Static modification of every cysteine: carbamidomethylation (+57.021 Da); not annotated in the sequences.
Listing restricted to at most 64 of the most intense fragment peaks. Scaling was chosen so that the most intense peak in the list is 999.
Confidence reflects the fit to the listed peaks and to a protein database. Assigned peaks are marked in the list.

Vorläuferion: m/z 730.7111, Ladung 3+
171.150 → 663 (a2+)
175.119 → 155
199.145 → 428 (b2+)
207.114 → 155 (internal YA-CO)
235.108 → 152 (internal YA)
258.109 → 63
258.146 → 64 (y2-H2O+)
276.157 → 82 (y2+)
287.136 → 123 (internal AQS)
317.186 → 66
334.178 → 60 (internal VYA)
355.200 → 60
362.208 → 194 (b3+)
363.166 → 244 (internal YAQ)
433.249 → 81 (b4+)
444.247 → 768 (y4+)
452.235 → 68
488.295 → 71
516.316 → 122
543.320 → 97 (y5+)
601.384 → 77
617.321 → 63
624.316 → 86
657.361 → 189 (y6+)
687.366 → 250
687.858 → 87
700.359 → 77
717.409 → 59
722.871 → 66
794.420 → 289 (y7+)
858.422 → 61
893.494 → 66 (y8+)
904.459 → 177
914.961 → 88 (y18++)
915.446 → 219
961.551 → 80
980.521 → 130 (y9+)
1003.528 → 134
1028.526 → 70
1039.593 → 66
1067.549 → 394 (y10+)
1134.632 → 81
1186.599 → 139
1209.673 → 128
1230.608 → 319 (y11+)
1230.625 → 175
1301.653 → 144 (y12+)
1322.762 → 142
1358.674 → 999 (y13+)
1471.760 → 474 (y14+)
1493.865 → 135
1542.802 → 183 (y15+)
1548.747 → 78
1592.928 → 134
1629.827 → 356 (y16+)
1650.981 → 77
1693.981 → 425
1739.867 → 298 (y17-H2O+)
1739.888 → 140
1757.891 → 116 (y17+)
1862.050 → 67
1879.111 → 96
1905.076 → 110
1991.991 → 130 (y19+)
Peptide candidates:
- VVYAQSALGAYSSVHNVPAEK: 0.99
Mods: none
Molecular formula: C98H152N26O31
Calculated monoisotopic mass: 2189.1117 Da
Share of listed intensity explained: 64%
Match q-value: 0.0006
Source protein: NADPH:quinone reductase (HWQ14_03285, A0A7H8UAI7)
Taxon: Enterobacter cloacae
Neutral mass: 2189.111 Da

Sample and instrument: The material is from Enterobacter cloacae. Sample details: strain: ATCC 23355; material: cell lysate; extract: streptavidin enrichment of click-labelled proteins. Proteins were proteolysed with trypsin. The peptides were measured on Q Exactive Plus. Processing: isotope clusters collapsed and converted to charge 1; other peaks left as measured.